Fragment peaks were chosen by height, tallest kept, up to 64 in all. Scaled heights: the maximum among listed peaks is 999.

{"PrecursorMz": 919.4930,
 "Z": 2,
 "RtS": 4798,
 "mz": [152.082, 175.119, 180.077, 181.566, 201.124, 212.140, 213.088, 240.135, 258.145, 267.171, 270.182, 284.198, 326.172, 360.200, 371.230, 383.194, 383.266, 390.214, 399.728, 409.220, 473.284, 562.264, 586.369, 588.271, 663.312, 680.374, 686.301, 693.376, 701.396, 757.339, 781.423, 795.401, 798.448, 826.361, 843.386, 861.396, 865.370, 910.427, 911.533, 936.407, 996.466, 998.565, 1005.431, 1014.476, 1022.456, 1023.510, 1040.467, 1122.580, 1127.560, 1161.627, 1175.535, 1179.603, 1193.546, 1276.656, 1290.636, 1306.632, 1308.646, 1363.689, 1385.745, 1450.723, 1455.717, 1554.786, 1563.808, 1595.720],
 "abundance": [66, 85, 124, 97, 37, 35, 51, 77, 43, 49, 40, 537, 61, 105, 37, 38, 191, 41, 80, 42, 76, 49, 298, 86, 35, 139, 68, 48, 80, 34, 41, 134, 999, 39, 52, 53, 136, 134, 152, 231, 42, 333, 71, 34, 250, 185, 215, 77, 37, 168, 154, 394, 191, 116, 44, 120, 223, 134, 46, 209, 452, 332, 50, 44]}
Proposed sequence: LK(ac)VFEGVLDDTK(ac)SFR (90%)
Chemical formula: C84H132N20O26
Matched intensity: 51%
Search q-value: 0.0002
Observed mass: 1836.971 Da
Stretches of unproven order: L1-K2, T11-K12, S13-F14
Fragment matches: 175.119 [y1] | 409.220 [y3] | 680.374 [y5] | 795.401 [y6] | 910.427 [y7] | 1023.510 [y8] | 1122.580 [y9] | 1179.603 [y10] | 1308.646 [y11] | 1455.717 [y12] | 1554.786 [y13] | 284.198 [b2] | 383.266 [b3] | 1290.636 [y11-H2O] | 267.171 [b2-NH3] | 798.448 [b7-NH3] | 399.728 [b7-NH3++] | 911.533 [b8-NH3] | 240.135 [int. K(ac)S-H2O] | 258.145 [int. K(ac)S] | 270.182 [int. K(ac)V]

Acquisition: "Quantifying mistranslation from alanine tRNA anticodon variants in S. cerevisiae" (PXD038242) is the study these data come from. Sample from Saccharomyces cerevisiae. Recorded for this sample: material: cells; medium: medium lacking leucine and uracil. Protease for the digest: trypsin. Run on Orbitrap Eclipse, fragmented with HCD.